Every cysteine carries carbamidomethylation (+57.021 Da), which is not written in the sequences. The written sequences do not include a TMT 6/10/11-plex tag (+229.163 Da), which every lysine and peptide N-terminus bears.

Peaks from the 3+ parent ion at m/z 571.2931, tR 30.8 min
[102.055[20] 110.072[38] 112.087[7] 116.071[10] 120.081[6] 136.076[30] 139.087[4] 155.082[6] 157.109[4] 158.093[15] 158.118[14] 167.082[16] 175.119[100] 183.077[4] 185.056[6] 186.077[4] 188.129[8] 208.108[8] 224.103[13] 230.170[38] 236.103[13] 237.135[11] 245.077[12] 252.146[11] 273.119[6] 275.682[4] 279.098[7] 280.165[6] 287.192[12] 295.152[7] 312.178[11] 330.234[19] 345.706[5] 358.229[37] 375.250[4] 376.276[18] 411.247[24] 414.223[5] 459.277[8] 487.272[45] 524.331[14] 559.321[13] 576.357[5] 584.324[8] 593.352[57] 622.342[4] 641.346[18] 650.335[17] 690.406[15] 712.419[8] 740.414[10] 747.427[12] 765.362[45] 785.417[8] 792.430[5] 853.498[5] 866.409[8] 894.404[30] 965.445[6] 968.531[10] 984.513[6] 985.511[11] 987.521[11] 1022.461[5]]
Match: QEYDEAGPS[Dehydrated]IVHR - high
Chemical formula: C72[13C]4H115N20[15N]O24
Calculated mass: 1710.8528 Da
Precursor error: +2.7 ppm
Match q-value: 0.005
Residues whose order the peaks leave open: none
Annotation: 175.119 y1 | 593.352 y5 | 487.272 b2 | 765.362 b4 | 110.072 Imm-H | 230.170 whole tag | 358.229 b1 | 136.076 Imm-Y | 894.404 b5 | 411.247 y3 | 102.055 Imm-E | 330.234 a1 | 650.335 b3 | 167.082 int(PS[Dehydrated]) | 690.406 y6 | 158.093 y1-NH3 | 524.331 y4 | 224.103 int(GPS[Dehydrated]) | 245.077 int(DE) | 747.427 y7 | 237.135 int(VH) | 312.178 y2 | 459.277 a2 | 866.409 a5 | 295.152 y2-NH3 | 112.087 Imm-R-NH3 | 279.098 int(YD) | 155.082 int(GP) | 965.445 b6 | 280.165 int(PS[Dehydrated]I) | 1022.461 b7 | 345.706 y6^2+ | 157.109 y1-H2O | 622.342 a3 | 139.087 int(PS[Dehydrated]-CO)

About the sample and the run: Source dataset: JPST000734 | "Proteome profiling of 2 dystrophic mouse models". Taxon: Mus musculus. Cleaved with trypsin. Tandem mass spectra were obtained on Q Exactive by means of HCD fragmentation.